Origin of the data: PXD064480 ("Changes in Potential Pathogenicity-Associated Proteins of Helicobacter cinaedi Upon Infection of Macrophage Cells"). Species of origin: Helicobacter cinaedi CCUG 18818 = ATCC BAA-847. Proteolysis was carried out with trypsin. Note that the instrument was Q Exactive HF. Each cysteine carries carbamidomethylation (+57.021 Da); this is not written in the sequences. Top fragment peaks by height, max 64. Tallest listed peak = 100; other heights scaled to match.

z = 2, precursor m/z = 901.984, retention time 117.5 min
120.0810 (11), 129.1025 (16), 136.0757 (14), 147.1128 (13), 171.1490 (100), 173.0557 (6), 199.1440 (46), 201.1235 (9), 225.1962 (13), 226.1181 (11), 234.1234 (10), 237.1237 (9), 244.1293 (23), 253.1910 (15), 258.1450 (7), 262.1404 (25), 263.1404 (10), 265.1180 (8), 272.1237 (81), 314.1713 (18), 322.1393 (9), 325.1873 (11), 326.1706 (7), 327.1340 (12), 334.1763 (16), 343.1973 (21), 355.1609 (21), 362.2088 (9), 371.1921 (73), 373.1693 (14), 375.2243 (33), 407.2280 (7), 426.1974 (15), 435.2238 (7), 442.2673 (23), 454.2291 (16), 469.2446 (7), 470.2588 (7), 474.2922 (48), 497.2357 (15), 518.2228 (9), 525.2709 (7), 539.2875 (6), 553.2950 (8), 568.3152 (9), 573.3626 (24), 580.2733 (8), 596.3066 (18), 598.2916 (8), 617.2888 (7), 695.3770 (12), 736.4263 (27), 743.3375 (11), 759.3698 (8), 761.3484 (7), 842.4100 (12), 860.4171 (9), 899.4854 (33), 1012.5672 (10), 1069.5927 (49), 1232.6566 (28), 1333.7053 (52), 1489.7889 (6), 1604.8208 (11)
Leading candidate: VVDGVTYGIYYVVLDK (confident, 99%)
Chemical formula: C86H131N17O25
Calculated mass: 1801.9502 Da
Share of listed intensity explained: 78%
Cleavages seen: 14 of 15
Protein match: Periplasmic protein (HCBAA847_1243, A0AAI8MNH4)
Residues: 198-213
Neutral mass: 1801.953 Da
Order not shown by the fragments: none
Assigned peaks:
| m/z | ion |
|---|---|
| 129.1025 | y1-H2O |
| 136.0757 | imm(Y) |
| 147.1128 | y1 |
| 171.1490 | a2 |
| 173.0557 | DG internal |
| 199.1440 | b2 |
| 201.1235 | VT internal |
| 237.1237 | TY-CO internal |
| 244.1293 | y2-H2O |
| 258.1450 | GVT internal |
| 262.1404 | y2 |
| 263.1404 | YV internal |
| 265.1180 | TY internal |
| 272.1237 | VDG internal |
| 314.1713 | b3 |
| 322.1393 | TYG internal |
| 327.1340 | YY internal |
| 334.1763 | YGI internal |
| 343.1973 | a4 |
| 362.2088 | YVV internal |
| 371.1921 | b4 |
| 373.1693 | DGVT internal |
| 375.2243 | y3 |
| 435.2238 | TYGI internal |
| 442.2673 | a5 |
| 470.2588 | b5 |
| 474.2922 | y4 |
| 497.2357 | YGIY internal |
| 525.2709 | YYVV internal |
| 539.2875 | IYYV internal |
| 553.2950 | b6-H2O |
| 573.3626 | y5 |
| 736.4263 | y6 |
| 899.4854 | y7 |
| 1012.5672 | y8 |
| 1069.5927 | y9 |
| 1232.6566 | y10 |
| 1333.7053 | y11 |
| 1489.7889 | y13 |
| 1604.8208 | y14 |